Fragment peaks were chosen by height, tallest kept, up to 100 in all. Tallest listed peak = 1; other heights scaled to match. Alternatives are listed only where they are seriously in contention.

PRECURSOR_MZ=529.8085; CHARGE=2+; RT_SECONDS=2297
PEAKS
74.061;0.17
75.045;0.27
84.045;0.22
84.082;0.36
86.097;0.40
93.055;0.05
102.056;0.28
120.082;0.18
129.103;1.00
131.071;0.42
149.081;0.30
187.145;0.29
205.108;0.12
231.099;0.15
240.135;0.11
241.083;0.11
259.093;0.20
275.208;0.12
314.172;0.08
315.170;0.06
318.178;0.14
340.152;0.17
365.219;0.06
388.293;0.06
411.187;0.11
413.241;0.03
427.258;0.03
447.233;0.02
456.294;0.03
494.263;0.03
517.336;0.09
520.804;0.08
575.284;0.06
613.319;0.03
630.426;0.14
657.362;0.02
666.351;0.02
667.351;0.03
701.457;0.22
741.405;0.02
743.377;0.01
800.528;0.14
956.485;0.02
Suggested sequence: EEVALEIKK
Posterior probability: 99%
Alternatives: -
Monoisotopic mass: 1057.6019 Da
Mass error: +0.5 ppm
Explained intensity: 62%
Taxon: Plasmodium falciparum
Neutral mass: 1057.602 Da
Specificity: one end was not made by the enzyme
Annotation: imm E-H2O at 84.045, imm K-NH3 at 84.082, imm L/I at 86.097, a1 at 102.056, y1-H2O at 129.103, a2 at 231.099, b2-H2O at 241.083, b2 at 259.093, y2 at 275.208, internal ALE at 314.172, b3-H2O at 340.152, y3 at 388.293, b4-H2O at 411.187, internal EVAL at 413.241, internal ALEI at 427.258, y4 at 517.336, precursor-H2O 2+ at 520.804, y5 at 630.426, y6 at 701.457, y7 at 800.528

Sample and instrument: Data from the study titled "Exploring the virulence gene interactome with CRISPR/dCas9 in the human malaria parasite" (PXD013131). This sample is of Plasmodium falciparum 3D7 origin. The sample: strain: 3D7. The enzyme used for digestion was trypsin. The peptide ions were fragmented by HCD; the mass spectrometer was Q Exactive HF-X.